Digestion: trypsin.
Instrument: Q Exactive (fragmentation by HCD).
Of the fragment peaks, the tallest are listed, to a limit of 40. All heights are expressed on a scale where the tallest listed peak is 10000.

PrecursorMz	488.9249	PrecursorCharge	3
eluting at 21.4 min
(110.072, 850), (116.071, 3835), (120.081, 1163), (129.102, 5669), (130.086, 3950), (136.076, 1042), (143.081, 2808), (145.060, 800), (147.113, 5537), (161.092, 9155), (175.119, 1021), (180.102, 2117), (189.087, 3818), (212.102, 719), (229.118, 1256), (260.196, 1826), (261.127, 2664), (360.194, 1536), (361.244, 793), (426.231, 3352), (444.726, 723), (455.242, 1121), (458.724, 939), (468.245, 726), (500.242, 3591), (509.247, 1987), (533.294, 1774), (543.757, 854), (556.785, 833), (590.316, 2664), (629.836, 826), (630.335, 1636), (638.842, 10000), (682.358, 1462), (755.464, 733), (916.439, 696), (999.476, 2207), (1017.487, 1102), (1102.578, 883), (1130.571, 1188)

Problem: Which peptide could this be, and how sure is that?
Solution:
  TSPNHRYTFTLK 99%

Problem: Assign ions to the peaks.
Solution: immonium H 110.072; immonium F 120.081; y(1)-H2O 129.102; y(1)-NH3 130.086; immonium Y 136.076; y(1) 147.113; a(2) 161.092; b(2) 189.087; int. PN 212.102; y(2) 260.196; y(3) 361.244; y(10)(3+) 426.231; y(11)(3+) 455.242; y(8)(2+) 533.294; b(9)-H2O(2+) 543.757; y(9)(2+) 590.316; y(10)-H2O(2+) 629.836; y(10)-NH3(2+) 630.335; y(10)(2+) 638.842; y(11)(2+) 682.358